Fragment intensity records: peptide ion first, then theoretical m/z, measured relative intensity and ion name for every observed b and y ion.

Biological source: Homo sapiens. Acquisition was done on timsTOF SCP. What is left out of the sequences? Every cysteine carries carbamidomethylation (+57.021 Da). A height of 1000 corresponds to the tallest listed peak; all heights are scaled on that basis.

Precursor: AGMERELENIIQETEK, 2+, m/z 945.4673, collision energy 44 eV
1. {276.155, 1000} = y2
2. {377.203, 471} = y3
3. {506.246, 462} = y4
4. {634.304, 328} = y5
5. {747.388, 655} = y6
6. {916.419, 882} = b8
7. {1030.462, 639} = b9
8. {1345.685, 118} = y11

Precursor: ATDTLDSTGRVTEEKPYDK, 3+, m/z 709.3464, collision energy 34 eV
1. {389.167, 621} = b4
2. {502.251, 650} = b5
3. {522.256, 172} = y4
4. {559.278, 468} = b11²⁺
5. {609.802, 296} = b12²⁺
6. {617.278, 749} = b6
7. {650.351, 1000} = y5
8. {711.865, 478} = y12²⁺
9. {755.381, 458} = y13²⁺
10. {802.892, 507} = b15²⁺
11. {812.894, 483} = y14²⁺
12. {851.418, 754} = b16²⁺
13. {869.436, 665} = y15²⁺
14. {919.960, 374} = y16²⁺
15. {977.474, 414} = y17²⁺
16. {1009.484, 355} = y8
17. {1027.997, 305} = y18²⁺

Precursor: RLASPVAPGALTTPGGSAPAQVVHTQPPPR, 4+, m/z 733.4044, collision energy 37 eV
1. {396.740, 784} = b8²⁺
2. {460.769, 817} = b10²⁺
3. {466.277, 581} = y4
4. {517.311, 709} = b11²⁺
5. {567.835, 979} = b12²⁺
6. {624.383, 473} = b6
7. {695.383, 648} = y6
8. {695.396, 446} = b15²⁺
9. {695.420, 1000} = b7
10. {832.442, 574} = y7
11. {848.450, 791} = y17²⁺
12. {898.974, 480} = y18²⁺
13. {920.531, 358} = b10
14. {931.511, 365} = y8

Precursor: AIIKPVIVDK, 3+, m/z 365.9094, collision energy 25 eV
1. {361.208, 645} = y3
2. {474.292, 363} = y4
3. {475.308, 1000} = b9²⁺
4. {573.361, 526} = y5
5. {670.413, 696} = y6

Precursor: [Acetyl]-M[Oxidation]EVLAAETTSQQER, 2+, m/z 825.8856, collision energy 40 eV
1. {319.096, 530} = b2
2. {418.164, 970} = b3
3. {432.220, 629} = y3
4. {531.248, 591} = b4
5. {560.279, 553} = y4
6. {602.285, 1000} = b5
7. {647.311, 508} = y5
8. {673.323, 500} = b6
9. {748.358, 492} = y6
10. {849.406, 326} = y7
11. {978.449, 568} = y8
12. {1049.486, 856} = y9
13. {1120.523, 394} = y10
14. {1233.607, 235} = y11

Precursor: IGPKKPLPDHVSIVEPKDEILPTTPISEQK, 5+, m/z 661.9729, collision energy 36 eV
1. {275.171, 593} = y2
2. {351.195, 1000} = y6²⁺
3. {404.214, 434} = y3
4. {491.246, 146} = y4
5. {524.355, 650} = b5
6. {542.319, 469} = b10²⁺
7. {591.853, 456} = b11²⁺
8. {604.330, 451} = y5
9. {621.408, 257} = b6
10. {635.369, 518} = b12²⁺
11. {691.911, 562} = b13²⁺
12. {701.383, 801} = y6
13. {734.492, 305} = b7
14. {802.430, 301} = y7
15. {805.967, 836} = b15²⁺
16. {1000.531, 522} = y9
17. {1040.575, 40} = b19²⁺
18. {1083.631, 389} = b10
19. {1097.118, 234} = b20²⁺

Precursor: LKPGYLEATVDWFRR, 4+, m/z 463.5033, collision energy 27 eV
1. {390.201, 1000} = y5²⁺
2. {439.735, 444} = y6²⁺
3. {478.288, 497} = y3
4. {490.259, 411} = y7²⁺
5. {525.778, 781} = y8²⁺
6. {559.324, 417} = b5
7. {590.299, 715} = y9²⁺
8. {594.319, 742} = b11²⁺
9. {664.368, 530} = y4
10. {756.883, 636} = y12²⁺
11. {779.395, 437} = y5
12. {878.463, 477} = y6